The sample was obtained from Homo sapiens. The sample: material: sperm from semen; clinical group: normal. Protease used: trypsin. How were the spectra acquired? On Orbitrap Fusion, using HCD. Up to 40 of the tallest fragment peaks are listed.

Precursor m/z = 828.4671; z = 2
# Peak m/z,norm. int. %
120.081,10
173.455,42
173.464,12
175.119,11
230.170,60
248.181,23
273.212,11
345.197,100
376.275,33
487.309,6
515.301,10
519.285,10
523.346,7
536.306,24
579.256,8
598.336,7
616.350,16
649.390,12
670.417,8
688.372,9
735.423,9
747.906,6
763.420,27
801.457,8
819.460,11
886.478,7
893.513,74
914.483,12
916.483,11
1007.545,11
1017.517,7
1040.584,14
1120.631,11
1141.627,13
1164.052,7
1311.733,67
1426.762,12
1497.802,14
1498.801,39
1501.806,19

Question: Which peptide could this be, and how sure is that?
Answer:
- [TMT6plex]-N[Deamidated]GLTFPFIC[Carbamidomethyl]K[TMT6plex] (confident, 99%)

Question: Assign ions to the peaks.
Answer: 376.28 [y1] | 536.31 [y2] | 649.39 [y3] | 893.51 [y5] | 1040.58 [y6] | 1141.63 [y7] | 1311.73 [y9] | 345.20 [b1] | 515.30 [b3] | 616.35 [b4] | 763.42 [b5] | 1007.55 [b7] | 1120.63 [b8] | 519.29 [y2-NH3] | 598.34 [b4-H2O] | 487.31 [a3] | 735.42 [a5] | 819.46 [p-H2O++] | 120.08 [F immonium] | 230.17 [intact tag]

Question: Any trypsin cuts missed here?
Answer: No.